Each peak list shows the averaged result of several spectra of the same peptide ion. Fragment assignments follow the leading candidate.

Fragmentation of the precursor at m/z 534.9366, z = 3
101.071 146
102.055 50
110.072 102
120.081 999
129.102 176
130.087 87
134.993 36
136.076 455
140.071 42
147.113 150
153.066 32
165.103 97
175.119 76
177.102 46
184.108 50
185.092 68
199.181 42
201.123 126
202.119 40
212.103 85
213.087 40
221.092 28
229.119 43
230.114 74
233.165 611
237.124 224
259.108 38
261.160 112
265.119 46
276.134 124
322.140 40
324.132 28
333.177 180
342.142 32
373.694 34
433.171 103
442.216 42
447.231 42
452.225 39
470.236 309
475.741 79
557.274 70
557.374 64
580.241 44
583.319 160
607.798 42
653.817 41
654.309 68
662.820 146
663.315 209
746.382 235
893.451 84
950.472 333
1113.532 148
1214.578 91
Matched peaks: 147.113 (y1); 333.177 (y3); 470.236 (y4); 583.319 (y5); 746.382 (y6); 373.694 (y6++); 893.451 (y7); 447.231 (y7++); 950.472 (y8); 475.741 (y8++); 1113.532 (y9); 557.274 (y9++); 1214.578 (y10); 607.798 (y10++); 261.160 (b2); 129.102 (y1-H2O); 130.087 (y1-NH3); 452.225 (y4-H2O); 662.820 (y11-H2O++); 663.315 (y11-NH3++); 233.165 (a2); 202.119 (internal QT-CO); 212.103 (internal QT-H2O); 221.092 (internal YG); 230.114 (internal QT); 237.124 (internal TY-CO); 265.119 (internal TY); 276.134 (internal FQ); 322.140 (internal TYG); 324.132 (internal HGE); 101.071 (imm. Q); 102.055 (imm. E); 110.072 (imm. H); 120.081 (imm. F); 136.076 (imm. Y)
Peptide: LFQTYGFYIHGEK [0.99]
Modified residues: none | Elemental formula: C78H107N17O20 | Cleavages seen: 10 of 12 | Residues the ladder does not order: L1-F2, G11-E12

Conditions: The biological source of the sample is Escherichia coli. For these spectra the fragmentation method was HCD.